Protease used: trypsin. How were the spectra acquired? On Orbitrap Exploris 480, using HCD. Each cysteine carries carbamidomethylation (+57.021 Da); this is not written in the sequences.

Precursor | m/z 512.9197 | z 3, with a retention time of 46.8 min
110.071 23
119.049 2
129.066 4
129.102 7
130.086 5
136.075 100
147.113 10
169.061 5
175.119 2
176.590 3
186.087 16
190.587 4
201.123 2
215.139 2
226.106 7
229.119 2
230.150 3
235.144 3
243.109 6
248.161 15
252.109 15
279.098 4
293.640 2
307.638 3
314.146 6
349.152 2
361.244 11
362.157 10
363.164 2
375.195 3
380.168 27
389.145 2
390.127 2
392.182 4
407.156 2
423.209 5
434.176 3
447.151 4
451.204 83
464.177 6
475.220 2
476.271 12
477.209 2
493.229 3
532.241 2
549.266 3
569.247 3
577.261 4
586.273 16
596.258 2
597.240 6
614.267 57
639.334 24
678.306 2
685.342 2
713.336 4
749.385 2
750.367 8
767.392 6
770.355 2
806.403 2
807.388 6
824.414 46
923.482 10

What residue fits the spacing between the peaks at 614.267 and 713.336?
The two peaks differ by 99.069; this matches valine (V), residue mass 99.068.

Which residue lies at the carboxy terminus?
The residue is lysine (K).

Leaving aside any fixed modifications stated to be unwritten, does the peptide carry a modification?
Nope.

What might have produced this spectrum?
HNQAYVGQYDLTK
Confidence in the match: confident, 99%

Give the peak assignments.
110.071  immonium H
129.102  y1-H2O+
130.086  y1-NH3+
136.075  immonium Y
147.113  y1+
186.087  int(GQ)
190.587  b3++
201.123  int(DL-CO)
215.139  int(LT)
226.106  b4++
229.119  int(DL)
230.150  y2-H2O+
243.109  int(NQ)
248.161  y2+
252.109  b2+
279.098  int(YD)
307.638  b5++
314.146  int(NQA)
349.152  int(GQY)
361.244  y3+
362.157  b3-H2O+
363.164  int(QAY)
375.195  y6-H2O++
380.168  b3+
392.182  int(YDL)
407.156  int(QYD)
423.209  a4+
434.176  b4-NH3+
451.204  b4+
464.177  int(GQYD)
476.271  y4+
477.209  int(NQAY)
493.229  int(YDLT)
586.273  a5+
596.258  b5-H2O+
597.240  b5-NH3+
614.267  b5+
639.334  y5+
685.342  a6+
713.336  b6+
749.385  y6-H2O+
750.367  y6-NH3+
767.392  y6+
770.355  b7+
806.403  y7-H2O+
807.388  y7-NH3+
824.414  y7+
923.482  y8+

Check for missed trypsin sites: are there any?
There are none.